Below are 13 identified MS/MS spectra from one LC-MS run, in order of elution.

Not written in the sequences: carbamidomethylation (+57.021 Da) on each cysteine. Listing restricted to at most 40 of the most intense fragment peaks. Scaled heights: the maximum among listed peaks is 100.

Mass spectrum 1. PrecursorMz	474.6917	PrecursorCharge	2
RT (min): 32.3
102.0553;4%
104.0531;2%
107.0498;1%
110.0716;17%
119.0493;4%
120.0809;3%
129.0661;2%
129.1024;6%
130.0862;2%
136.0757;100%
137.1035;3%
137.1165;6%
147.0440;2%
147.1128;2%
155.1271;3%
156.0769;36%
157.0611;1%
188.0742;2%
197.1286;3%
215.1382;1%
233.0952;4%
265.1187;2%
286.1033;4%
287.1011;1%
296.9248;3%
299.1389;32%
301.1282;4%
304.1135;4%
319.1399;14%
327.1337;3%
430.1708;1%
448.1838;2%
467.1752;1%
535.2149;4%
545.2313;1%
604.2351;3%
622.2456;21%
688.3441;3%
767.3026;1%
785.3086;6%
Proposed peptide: YYSSEYH
How sure: firm, 99%
Theoretical neutral mass: 947.3661 Da; Intensity explained: 82%
Labelled peaks: 102.0553: immonium E, 110.0716: immonium H, 136.0757: immonium Y, 156.0769: y1, 286.1033: internal-SSE-H2O, 299.1389: a2, 301.1282: y2-H2O, 304.1135: internal-SSE, 319.1399: y2, 327.1337: b2, 430.1708: y3-H2O, 448.1838: y3, 467.1752: internal-YSSE, 535.2149: y4, 604.2351: y5-H2O, 622.2456: y5, 767.3026: y6-H2O, 785.3086: y6

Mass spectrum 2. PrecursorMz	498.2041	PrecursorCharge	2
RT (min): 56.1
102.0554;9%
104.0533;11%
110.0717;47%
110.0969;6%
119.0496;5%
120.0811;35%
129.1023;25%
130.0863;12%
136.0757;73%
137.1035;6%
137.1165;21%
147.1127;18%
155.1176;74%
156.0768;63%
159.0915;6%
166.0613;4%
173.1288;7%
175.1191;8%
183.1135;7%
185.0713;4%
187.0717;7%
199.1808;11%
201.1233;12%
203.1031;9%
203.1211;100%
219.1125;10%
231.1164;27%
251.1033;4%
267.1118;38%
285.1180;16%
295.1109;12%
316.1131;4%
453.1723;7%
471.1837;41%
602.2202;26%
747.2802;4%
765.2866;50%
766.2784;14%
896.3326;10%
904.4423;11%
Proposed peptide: VMYMGEEH
How sure: firm, 99%
Theoretical neutral mass: 994.3888 Da; Intensity explained: 64%
Labelled peaks: 102.0554: immonium E, 104.0533: immonium M, 110.0717: immonium H, 136.0757: immonium Y, 156.0768: y1, 187.0717: internal-GE, 203.1211: a2, 231.1164: b2, 267.1118: y2-H2O, 285.1180: y2, 295.1109: internal-MY, 316.1131: internal-GEE, 453.1723: y4-H2O, 471.1837: y4, 602.2202: y5, 747.2802: y6-H2O, 765.2866: y6, 896.3326: y7

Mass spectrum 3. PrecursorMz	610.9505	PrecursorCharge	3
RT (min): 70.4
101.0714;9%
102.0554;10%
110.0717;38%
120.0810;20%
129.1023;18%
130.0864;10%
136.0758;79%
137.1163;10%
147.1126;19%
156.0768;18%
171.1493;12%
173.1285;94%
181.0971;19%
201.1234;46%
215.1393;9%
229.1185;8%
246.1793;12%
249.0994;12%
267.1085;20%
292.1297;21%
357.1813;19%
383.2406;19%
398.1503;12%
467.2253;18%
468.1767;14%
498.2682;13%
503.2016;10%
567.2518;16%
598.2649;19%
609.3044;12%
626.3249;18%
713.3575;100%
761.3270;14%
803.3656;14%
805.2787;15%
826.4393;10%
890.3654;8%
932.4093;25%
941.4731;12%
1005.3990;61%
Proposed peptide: TVEHMYEDISQDHVK
How sure: firm, 99%
Theoretical neutral mass: 1829.8254 Da; Intensity explained: 79%
Labelled peaks: 101.0714: immonium Q, 102.0554: immonium E, 110.0717: immonium H, 129.1023: y1-H2O, 130.0864: y1-NH3, 136.0758: immonium Y, 147.1126: y1, 173.1285: a2, 201.1234: b2, 229.1185: internal-VE, 246.1793: y2, 249.0994: internal-EH-H2O, 267.1085: internal-EH, 357.1813: y6^2, 383.2406: y3, 398.1503: internal-EHM, 467.2253: b4, 498.2682: y4, 503.2016: b8^2, 598.2649: b5, 609.3044: y5-NH3, 626.3249: y5, 713.3575: y6, 761.3270: b6, 826.4393: y7, 890.3654: b7, 941.4731: y8, 1005.3990: b8

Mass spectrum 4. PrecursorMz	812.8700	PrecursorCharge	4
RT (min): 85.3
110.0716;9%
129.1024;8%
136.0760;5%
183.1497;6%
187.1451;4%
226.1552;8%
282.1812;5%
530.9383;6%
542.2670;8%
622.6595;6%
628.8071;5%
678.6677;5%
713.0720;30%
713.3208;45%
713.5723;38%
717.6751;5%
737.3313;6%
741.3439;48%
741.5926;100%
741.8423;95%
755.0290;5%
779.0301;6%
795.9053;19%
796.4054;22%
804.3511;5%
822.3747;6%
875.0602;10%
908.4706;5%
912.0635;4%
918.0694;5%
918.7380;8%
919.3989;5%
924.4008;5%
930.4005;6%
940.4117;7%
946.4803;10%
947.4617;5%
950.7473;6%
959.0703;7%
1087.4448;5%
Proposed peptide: [+43.0058]-DKLPECEADDGCPKPPEIAHGYVEHSVR
How sure: good, 90%
Theoretical neutral mass: 3247.4663 Da; Intensity explained: 78%
Labelled peaks: 110.0716: immonium H, 136.0760: immonium Y, 530.9383: y14^3, 542.2670: y9^2, 713.0720: y25^4, 713.3208: y25^4 13C, 713.5723: y25^4 13C2, 741.3439: y26^4, 741.5926: y26^4 13C, 741.8423: y26^4 13C2, 755.0290: y20^3, 795.9053: y14^2, 796.4054: y14^2 13C, 875.0602: y23^3, 908.4706: y16^2, 918.0694: y24^3, 946.4803: y8

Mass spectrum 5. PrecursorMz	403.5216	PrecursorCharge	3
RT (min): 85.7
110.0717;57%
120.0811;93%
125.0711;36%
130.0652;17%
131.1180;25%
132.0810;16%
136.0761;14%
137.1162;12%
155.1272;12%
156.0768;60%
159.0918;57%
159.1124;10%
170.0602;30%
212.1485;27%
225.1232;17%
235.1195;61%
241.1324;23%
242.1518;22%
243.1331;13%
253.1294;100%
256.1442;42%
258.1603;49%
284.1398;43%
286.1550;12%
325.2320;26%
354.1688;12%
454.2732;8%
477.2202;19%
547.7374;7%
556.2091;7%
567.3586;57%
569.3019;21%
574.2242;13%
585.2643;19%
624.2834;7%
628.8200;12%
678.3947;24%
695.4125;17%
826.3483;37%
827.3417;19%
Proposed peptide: PWVSDFSHPH
How sure: firm, 99%
Theoretical neutral mass: 1207.5411 Da; Intensity explained: 57%
Labelled peaks: 110.0717: immonium H, 120.0811: immonium F, 156.0768: y1, 159.0918: immonium W, 235.1195: y2-H2O, 253.1294: y2, 256.1442: a2, 258.1603: internal-WV-CO, 284.1398: b2, 286.1550: internal-WV, 477.2202: y4, 585.2643: b5, 624.2834: y5, 826.3483: y7

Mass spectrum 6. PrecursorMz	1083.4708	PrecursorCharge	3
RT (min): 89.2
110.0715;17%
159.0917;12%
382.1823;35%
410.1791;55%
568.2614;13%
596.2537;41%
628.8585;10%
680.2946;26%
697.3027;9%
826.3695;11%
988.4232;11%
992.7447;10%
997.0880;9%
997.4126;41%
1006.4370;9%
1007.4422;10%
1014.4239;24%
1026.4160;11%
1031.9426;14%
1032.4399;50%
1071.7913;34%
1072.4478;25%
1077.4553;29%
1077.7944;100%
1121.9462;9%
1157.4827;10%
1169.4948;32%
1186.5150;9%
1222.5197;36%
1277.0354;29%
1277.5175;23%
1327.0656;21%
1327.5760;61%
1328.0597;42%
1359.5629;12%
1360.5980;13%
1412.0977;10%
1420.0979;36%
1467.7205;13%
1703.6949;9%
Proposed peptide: GSAGHWTSESSVSGSTGQWHSESGSFRPDSPG
How sure: good, 90%
Theoretical neutral mass: 3247.3827 Da; Intensity explained: 62%
Labelled peaks: 110.0715: immonium H, 159.0917: immonium W, 382.1823: a5, 410.1791: b5, 568.2614: y11^2, 596.2537: b6, 680.2946: y13^2, 697.3027: b7, 988.4232: y19^2, 1006.4370: y10, 1007.4422: y10 13C, 1031.9426: y20^2, 1072.4478: y21-H2O^2, 1077.4553: p-H2O^3, 1077.7944: p-NH3^3, 1121.9462: b22^2, 1186.5150: b12, 1222.5197: y12, 1327.0656: y26^2, 1327.5760: y26^2 13C, 1359.5629: y13, 1420.0979: y27^2, 1703.6949: b18

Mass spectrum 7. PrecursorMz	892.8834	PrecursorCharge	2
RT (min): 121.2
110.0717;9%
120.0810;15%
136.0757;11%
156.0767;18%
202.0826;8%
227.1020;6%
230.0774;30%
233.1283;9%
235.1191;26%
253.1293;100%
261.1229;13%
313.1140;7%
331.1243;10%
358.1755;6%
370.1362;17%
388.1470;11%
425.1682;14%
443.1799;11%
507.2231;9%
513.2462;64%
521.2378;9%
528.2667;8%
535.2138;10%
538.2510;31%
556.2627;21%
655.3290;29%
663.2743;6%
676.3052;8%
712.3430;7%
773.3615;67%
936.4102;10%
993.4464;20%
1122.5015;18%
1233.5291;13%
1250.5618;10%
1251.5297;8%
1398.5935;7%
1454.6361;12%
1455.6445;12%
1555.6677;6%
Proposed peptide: NDTGFQEGYPYPYPH
How sure: firm, 99%
Theoretical neutral mass: 1783.7478 Da; Intensity explained: 74%
Labelled peaks: 110.0717: immonium H, 120.0810: immonium F, 136.0757: immonium Y, 156.0767: y1, 202.0826: a2, 230.0774: b2, 233.1283: internal-YP-CO, 235.1191: y2-H2O, 253.1293: y2, 261.1229: internal-YP, 313.1140: b3-H2O, 331.1243: b3, 358.1755: internal-PYP, 370.1362: b4-H2O, 388.1470: b4, 507.2231: a5, 513.2462: y4, 521.2378: internal-YPYP, 535.2138: b5, 663.2743: b6, 676.3052: y5, 773.3615: y6, 993.4464: y8, 1233.5291: y10-NH3, 1454.6361: y12, 1455.6445: y12 13C

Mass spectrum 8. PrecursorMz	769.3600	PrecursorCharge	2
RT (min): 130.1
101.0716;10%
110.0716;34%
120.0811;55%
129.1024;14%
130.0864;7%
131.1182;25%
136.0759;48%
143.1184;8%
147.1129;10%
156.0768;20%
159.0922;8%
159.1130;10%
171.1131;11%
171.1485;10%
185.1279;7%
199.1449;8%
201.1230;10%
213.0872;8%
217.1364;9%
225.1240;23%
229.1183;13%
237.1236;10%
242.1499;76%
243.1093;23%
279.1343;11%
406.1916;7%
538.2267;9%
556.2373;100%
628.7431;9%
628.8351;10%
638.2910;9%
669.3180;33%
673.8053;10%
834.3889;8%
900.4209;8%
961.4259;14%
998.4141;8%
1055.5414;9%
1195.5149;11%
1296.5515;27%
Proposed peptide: IQTSFYELPTDSH
How sure: firm, 99%
Theoretical neutral mass: 1536.7096 Da; Intensity explained: 61%
Labelled peaks: 101.0716: immonium Q, 110.0716: immonium H, 120.0811: immonium F, 136.0759: immonium Y, 156.0768: y1, 225.1240: b2-NH3, 242.1499: b2, 243.1093: y2, 538.2267: y5-H2O, 556.2373: y5, 669.3180: y6, 961.4259: y8, 1195.5149: y10

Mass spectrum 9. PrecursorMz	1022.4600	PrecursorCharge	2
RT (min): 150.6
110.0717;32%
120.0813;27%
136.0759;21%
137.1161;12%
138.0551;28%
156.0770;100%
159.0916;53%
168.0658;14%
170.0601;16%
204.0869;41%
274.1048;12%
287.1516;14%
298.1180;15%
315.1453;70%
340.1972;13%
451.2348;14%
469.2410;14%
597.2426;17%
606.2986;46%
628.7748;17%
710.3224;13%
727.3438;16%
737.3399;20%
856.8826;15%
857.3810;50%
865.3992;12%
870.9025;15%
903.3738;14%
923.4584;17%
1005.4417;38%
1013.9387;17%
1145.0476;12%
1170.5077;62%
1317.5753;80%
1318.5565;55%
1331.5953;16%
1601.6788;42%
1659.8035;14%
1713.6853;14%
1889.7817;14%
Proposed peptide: WQQGNIFSCSVMHEALH
How sure: firm, 99%
Theoretical neutral mass: 2042.9091 Da; Intensity explained: 63%
Labelled peaks: 110.0717: immonium H, 120.0813: immonium F, 156.0770: y1, 159.0916: immonium W, 287.1516: a2, 298.1180: b2-NH3, 315.1453: b2, 340.1972: y3, 451.2348: y4-H2O, 469.2410: y4, 597.2426: b5-NH3, 606.2986: y5, 710.3224: b6-NH3, 727.3438: b6, 737.3399: y6, 856.8826: y15-NH3^2, 857.3810: b7-NH3, 865.3992: y15^2, 1013.9387: p-NH3^2, 1170.5077: y10, 1317.5753: y11

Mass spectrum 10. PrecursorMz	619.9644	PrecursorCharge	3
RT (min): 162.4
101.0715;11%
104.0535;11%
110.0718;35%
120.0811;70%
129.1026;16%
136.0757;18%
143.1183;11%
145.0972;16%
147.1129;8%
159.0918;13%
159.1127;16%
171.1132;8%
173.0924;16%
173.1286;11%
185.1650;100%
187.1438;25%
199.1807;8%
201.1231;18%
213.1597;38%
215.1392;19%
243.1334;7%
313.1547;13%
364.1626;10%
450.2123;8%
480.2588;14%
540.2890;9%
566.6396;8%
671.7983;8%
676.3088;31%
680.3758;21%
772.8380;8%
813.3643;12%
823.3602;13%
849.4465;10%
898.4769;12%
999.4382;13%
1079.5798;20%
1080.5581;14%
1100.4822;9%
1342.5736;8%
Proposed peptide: VLTAMNQTWHPEHFF
How sure: firm, 99%
Theoretical neutral mass: 1856.8668 Da; Intensity explained: 68%
Labelled peaks: 101.0715: immonium Q, 104.0535: immonium M, 110.0718: immonium H, 120.0811: immonium F, 145.0972: internal-TA-CO, 159.0918: immonium W, 173.0924: internal-TA, 185.1650: a2, 187.1438: internal-LT-CO, 213.1597: b2, 215.1392: internal-LT, 313.1547: y2, 364.1626: internal-HPE, 450.2123: y3, 671.7983: y10^2, 676.3088: y5, 772.8380: y12^2, 813.3643: y6, 823.3602: y13^2, 999.4382: y7, 1100.4822: y8, 1342.5736: y10

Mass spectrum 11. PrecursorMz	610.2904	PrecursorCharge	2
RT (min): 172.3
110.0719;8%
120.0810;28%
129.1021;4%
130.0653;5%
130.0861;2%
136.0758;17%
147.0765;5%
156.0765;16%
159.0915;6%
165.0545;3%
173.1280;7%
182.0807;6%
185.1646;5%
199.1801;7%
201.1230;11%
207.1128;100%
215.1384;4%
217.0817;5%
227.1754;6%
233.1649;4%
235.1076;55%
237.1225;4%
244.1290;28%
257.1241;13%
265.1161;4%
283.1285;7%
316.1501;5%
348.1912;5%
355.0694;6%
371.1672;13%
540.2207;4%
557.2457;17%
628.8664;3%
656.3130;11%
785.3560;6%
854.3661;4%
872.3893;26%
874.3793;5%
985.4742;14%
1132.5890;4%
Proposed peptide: SFLSEVWNTH
How sure: firm, 99%
Theoretical neutral mass: 1218.5669 Da; Intensity explained: 72%
Labelled peaks: 110.0719: immonium H, 120.0810: immonium F, 156.0765: y1, 159.0915: immonium W, 173.1280: internal-LS-CO, 201.1230: internal-LS, 207.1128: a2, 217.0817: internal-SE, 235.1076: b2, 257.1241: y2, 316.1501: internal-SEV, 348.1912: b3, 371.1672: y3, 540.2207: y4-NH3, 557.2457: y4, 656.3130: y5, 785.3560: y6, 872.3893: y7, 985.4742: y8

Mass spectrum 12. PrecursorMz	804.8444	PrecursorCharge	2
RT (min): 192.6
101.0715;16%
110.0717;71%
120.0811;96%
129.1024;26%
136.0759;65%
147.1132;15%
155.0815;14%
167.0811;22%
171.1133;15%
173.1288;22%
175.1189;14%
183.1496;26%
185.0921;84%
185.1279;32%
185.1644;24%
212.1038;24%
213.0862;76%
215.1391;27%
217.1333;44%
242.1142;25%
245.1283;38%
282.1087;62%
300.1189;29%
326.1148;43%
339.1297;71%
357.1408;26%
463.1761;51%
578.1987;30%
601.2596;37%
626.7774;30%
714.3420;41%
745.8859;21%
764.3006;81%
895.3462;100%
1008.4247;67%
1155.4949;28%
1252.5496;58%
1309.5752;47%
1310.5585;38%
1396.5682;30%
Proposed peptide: DPSGPFLMSVDHCF
How sure: firm, 99%
Theoretical neutral mass: 1607.6749 Da; Intensity explained: 75%
Labelled peaks: 110.0717: immonium H, 120.0811: immonium F, 155.0815: internal-GP, 185.0921: a2, 213.0862: b2, 217.1333: internal-PF-CO, 242.1142: internal-PSG, 245.1283: internal-PF, 282.1087: b3-H2O, 300.1189: b3, 326.1148: y2, 339.1297: b4-H2O, 357.1408: b4, 463.1761: y3, 578.1987: y4, 601.2596: b6, 626.7774: y10^2, 714.3420: b7, 764.3006: y6, 895.3462: y7, 1008.4247: y8, 1155.4949: y9, 1252.5496: y10, 1309.5752: y11

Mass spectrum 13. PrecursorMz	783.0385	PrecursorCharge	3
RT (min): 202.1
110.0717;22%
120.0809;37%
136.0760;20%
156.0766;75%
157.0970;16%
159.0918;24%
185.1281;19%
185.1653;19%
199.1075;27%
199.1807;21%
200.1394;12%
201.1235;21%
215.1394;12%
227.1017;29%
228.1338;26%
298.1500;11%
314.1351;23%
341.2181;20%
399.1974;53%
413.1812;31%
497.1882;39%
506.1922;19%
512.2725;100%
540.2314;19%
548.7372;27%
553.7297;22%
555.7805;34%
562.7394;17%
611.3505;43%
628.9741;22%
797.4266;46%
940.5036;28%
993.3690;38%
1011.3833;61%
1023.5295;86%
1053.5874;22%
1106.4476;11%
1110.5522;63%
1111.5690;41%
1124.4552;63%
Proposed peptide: FGM[+15.9949]HFCGGTLISPEWVLTAAH
How sure: firm, 99%
Theoretical neutral mass: 2346.0925 Da; Intensity explained: 76%
Labelled peaks: 110.0717: immonium H, 120.0809: immonium F, 156.0766: y1, 159.0918: immonium W, 199.1075: internal-PE-CO, 201.1235: internal-IS, 215.1394: internal-TL, 227.1017: internal-PE, 298.1500: y3, 314.1351: internal-SPE, 399.1974: y4, 413.1812: internal-PEW, 497.1882: b9-H2O^2, 506.1922: b9^2, 512.2725: y5, 553.7297: b10-H2O^2, 555.7805: y10^2, 562.7394: b10^2, 611.3505: y6, 797.4266: y7, 993.3690: b9-H2O, 1011.3833: b9, 1023.5295: y9, 1106.4476: b10-H2O, 1110.5522: y10, 1124.4552: b10

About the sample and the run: The sample material stems from Homo sapiens. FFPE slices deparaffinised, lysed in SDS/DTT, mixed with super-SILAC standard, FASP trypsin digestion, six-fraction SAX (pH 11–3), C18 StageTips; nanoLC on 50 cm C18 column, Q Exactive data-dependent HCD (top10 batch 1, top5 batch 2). Conditions of this sample: material: formalin-fixed paraffin-embedded tumor tissue; clinical group: diffuse large B-cell lymphoma; mixed: patient tumor and super-SILAC cell line standard; extract: tryptic peptides, strong anion exchange fractionation. Fragmentation | HCD.